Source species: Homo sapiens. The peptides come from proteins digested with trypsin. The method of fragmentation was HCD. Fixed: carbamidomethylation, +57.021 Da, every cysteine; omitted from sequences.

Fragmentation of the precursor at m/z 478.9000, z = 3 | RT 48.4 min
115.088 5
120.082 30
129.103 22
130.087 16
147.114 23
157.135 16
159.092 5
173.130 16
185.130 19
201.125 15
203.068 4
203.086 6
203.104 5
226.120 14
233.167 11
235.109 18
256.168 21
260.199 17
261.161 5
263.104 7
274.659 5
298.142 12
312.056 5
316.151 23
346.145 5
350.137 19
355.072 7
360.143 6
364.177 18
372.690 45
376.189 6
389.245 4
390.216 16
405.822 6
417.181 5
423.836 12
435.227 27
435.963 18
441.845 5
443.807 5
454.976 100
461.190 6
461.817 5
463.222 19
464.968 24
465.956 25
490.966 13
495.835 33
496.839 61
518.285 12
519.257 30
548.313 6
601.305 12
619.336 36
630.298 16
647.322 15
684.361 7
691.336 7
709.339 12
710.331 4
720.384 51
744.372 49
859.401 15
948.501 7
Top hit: LSDFIDPQEGWK
Assignment confidence: probable
Modified residues: none
Elemental formula: C66H95N15O21
Mass error: -3.1 ppm
Intensity explained: 41%
Bond coverage: 9 of 11
Residues whose order the peaks leave open: L1-S2, G10-W11
Explained peaks: 147.114 is y1; 390.216 is y3; 519.257 is y4; 647.322 is y5; 744.372 is y6; 372.690 is y6(2+); 859.401 is y7; 201.125 is b2; 316.151 is b3; 463.222 is b4; 691.336 is b6; 129.103 is y1-H2O; 130.087 is y1-NH3; 630.298 is y5-NH3; 364.177 is y6-NH3(2+); 298.142 is b3-H2O; 173.130 is a2; 435.227 is a4; 350.137 is int(SDF); 376.189 is int(DFI); 120.082 is immonium F; 159.092 is immonium W
Further peaks fit a co-eluting peptide: LAAMVDITTEELK (3+), giving 185.130 is b2; 256.168 is b3; 260.199 is y2; 389.245 is y3; 518.285 is y4; 601.305 is b6; 619.336 is y5; 720.384 is y6; 948.501 is y8